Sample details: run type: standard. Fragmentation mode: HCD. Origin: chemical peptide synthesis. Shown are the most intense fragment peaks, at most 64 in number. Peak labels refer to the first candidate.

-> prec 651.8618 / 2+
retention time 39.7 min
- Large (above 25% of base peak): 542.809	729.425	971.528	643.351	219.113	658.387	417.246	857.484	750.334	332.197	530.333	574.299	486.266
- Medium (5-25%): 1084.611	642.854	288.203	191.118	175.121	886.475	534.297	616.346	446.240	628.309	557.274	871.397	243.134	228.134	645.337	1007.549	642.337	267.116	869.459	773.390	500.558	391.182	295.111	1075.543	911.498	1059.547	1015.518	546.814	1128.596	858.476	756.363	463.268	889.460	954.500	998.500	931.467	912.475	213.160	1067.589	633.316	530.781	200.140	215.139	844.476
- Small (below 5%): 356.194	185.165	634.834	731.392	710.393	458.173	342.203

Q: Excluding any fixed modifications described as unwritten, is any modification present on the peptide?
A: None to report.

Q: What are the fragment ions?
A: 175.121 y1, 191.118 a2, 200.140 int(LN-CO), 215.139 int(IE-CO), 219.113 b2, 228.134 int(LN), 243.134 int(IE), 288.203 y2, 332.197 b3, 356.194 int(LNQ), 417.246 y3, 446.240 b4, 486.266 y8++, 530.333 y4, 534.297 y9-NH3++, 542.809 y9++, 557.274 b5-NH3, 574.299 b5, 616.346 y10++, 628.309 b6-NH3, 642.854 prec-H2O++, 643.351 prec-NH3++, 645.337 b6, 658.387 y5, 729.425 y6, 756.363 b7-NH3, 773.390 b7, 857.484 y7, 869.459 b8-NH3, 886.475 b8, 954.500 y8-NH3, 971.528 y8, 998.500 b9-NH3, 1015.518 b9, 1067.589 y9-NH3, 1084.611 y9, 1128.596 b10

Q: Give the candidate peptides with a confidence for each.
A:
1. AFLNQAQIELR [0.99]